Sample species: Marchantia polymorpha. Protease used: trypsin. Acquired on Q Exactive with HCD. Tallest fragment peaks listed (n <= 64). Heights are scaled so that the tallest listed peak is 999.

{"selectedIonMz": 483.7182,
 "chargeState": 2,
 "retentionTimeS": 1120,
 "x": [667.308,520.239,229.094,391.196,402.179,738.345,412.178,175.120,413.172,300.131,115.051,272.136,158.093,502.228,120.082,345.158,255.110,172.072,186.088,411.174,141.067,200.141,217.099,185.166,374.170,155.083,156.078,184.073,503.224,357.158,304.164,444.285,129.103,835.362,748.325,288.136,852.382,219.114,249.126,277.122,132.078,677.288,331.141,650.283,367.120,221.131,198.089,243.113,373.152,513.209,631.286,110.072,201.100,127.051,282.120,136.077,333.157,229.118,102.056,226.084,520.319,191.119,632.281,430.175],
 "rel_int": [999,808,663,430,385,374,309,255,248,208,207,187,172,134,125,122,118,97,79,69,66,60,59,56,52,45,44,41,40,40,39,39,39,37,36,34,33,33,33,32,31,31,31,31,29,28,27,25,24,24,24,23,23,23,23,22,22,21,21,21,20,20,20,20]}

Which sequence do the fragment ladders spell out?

At charge 2+, a precursor m/z of 483.7182 gives a neutral mass of 965.422 Da.

y-ion series, C-terminus onward, starting at 19.018 (water plus a proton):
y1 175.120: +156.102 = R
y2 304.164: +129.044 = E
y3 391.196: +87.032 = S
y4 520.239: +129.043 = E
y5 667.308: +147.069 = F
y6 738.345: +71.037 = A
y7 852.382: +114.037 = N
MH+ - last y ion: 114.05 = a gap consistent with N, or G + G

b ladder, read from the N-terminal end, beginning with a proton (1.007):
b? 115.051: +114.044 = a gap consistent with N, or G + G
b? 229.094: +114.043 = N
b? 300.131: +71.037 = A

Putting the steps together: <114.044>NAFESER. This is not a full sequence.

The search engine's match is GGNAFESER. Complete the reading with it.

The gap of 114.044 is GG, calculated 114.043.
Peptide mass: 965.420 Da (calculated).

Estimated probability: 0.99
Peak assignments: immonium E 102.056, b2 115.051, immonium F 120.082, y1-NH3 158.093, internal-GN 172.072, y1 175.120, internal-NA 186.088, internal-AF-CO 191.119, a3 201.100, internal-AF 219.114, b3 229.094, internal-FE-CO 249.126, a4 272.136, internal-FE 277.122, b4-H2O 282.120, b4 300.131, y2 304.164, internal-NAF 333.157, y3-NH3 374.170, y3 391.196, b5-NH3 430.175, y4-H2O 502.228, y4 520.239, y5-NH3 650.283, y5 667.308, y6 738.345, y7-NH3 835.362, y7 852.382